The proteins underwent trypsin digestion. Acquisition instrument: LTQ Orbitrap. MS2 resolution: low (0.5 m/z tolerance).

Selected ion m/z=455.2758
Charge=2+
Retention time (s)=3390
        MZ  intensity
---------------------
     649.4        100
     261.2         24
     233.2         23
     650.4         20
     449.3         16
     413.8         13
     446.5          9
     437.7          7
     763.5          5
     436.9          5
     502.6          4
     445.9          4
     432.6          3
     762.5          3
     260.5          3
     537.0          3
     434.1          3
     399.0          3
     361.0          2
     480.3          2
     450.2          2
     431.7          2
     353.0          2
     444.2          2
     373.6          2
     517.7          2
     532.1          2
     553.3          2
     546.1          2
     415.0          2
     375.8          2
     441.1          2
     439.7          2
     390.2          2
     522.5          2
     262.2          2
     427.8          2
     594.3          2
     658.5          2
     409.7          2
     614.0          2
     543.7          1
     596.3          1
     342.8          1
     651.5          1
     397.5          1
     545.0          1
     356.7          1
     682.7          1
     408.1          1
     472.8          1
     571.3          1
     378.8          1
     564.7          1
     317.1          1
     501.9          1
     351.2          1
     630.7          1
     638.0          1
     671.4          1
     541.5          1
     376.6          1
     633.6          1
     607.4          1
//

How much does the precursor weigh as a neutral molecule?
908.537 Da, from (m/z − 1.00728) × 2.

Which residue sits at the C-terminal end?
Residue: lysine (K).

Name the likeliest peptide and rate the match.
FLFELLK, probability 95%

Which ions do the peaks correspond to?
649.4 y5 | 762.5 y6 | 261.2 b2 | 650.4 b5 | 763.5 b6 | 233.2 a2 | 446.5 prec-H2O 2+ | 651.5 b5 13C

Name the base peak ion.
The peak at m/z 649.4 is assigned to y5, which represents the last 5 residues (FELLK), charge 1+.

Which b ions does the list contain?
b2, b5 and b6.

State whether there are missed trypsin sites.
Zero.